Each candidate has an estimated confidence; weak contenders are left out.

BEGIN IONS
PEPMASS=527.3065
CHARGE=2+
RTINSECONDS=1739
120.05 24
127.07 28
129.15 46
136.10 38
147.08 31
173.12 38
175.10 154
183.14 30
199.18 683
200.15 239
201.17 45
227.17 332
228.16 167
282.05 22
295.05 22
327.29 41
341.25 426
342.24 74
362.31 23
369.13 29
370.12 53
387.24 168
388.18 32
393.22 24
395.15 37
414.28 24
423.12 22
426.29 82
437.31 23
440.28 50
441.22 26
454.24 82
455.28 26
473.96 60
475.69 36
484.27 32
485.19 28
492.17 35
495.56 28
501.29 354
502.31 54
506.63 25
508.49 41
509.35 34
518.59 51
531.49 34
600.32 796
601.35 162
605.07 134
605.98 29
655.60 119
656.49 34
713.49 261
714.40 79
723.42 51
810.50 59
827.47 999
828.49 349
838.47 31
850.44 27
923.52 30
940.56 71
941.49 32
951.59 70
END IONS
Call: LLNIVNPDR
Chance of being right: 0.99
Modified residues: none
Theoretical neutral mass: 1052.5978 Da
Mass error: +0.6 ppm
Bond coverage: 7 of 8
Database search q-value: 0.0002
Protein: Pantothenate synthetase (panC, B8I2Z3)
Residues: 134-142
Species: Ruminiclostridium cellulolyticum
Measured neutral mass: 1052.598 Da
Explained peaks:
- 175.10: y1 +R
- 387.24: y3 +PD
- 501.29: y4 +N
- 600.32: y5 +V
- 713.49: y6 +I
- 827.47: y7 +N
- 414.28: y7++
- 940.56: y8 +L
- 227.17: b2 +LL
- 341.25: b3 +N
- 454.24: b4 +I
- 484.27: y4-NH3
- 810.50: y7-NH3
- 923.52: y8-NH3
- 437.31: b4-NH3
- 199.18: a2
- 426.29: a4
- 388.18: y3 iso1
- 455.28: b4 iso1
- 502.31: y4 iso1
- 601.35: y5 iso1
- 714.40: y6 iso1
- 828.49: y7 iso1
- 941.49: y8 iso1

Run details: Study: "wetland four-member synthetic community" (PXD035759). Enzymatic digestion was performed using trypsin. Fragmentation by HCD; spectra measured on LTQ Orbitrap Elite. Fragment tolerance: 0.5 m/z.